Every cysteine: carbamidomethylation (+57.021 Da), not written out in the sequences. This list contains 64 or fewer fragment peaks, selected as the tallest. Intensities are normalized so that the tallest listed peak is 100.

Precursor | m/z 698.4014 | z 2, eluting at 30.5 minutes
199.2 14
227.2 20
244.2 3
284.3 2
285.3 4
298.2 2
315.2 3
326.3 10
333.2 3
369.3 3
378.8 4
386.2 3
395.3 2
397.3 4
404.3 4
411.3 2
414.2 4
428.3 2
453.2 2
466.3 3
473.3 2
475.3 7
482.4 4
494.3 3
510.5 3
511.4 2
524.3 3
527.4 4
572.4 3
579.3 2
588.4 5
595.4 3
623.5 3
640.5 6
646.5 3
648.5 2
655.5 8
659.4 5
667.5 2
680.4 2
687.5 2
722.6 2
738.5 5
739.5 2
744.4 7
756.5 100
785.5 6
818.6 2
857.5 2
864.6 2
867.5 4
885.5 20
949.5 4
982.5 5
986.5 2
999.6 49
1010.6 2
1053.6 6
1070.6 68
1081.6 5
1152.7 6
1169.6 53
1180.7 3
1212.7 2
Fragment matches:
199.2	a2
227.2	b2
315.2	y3-H2O
326.3	b3
333.2	y3
369.3	a4
378.8	y8++
386.2	y4-H2O
397.3	b4
404.3	y4
475.3	y5
494.3	b5-NH3
588.4	y6
623.5	b6-NH3
640.5	b6
659.4	y7
738.5	y8-H2O
756.5	y8
867.5	y9-H2O
885.5	y9
982.5	y10-NH3
999.6	y10
1053.6	y11-NH3
1070.6	y11
1152.7	y12-NH3
1169.6	y12
Best match: LIVANEPALAAGTR (confidence 99%)
Monoisotopic mass: 1394.7882 Da | Error: +0.1 ppm | Matched intensity: 79% | Bonds covered: 10 of 13 | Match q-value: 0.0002 | Stretches of unproven order: G12-R14

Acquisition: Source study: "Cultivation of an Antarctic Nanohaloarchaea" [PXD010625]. Digestion of the proteins employed trypsin. MS/MS acquired on Orbitrap Fusion Lumos. Expect fragment mass errors of up to 0.5 m/z.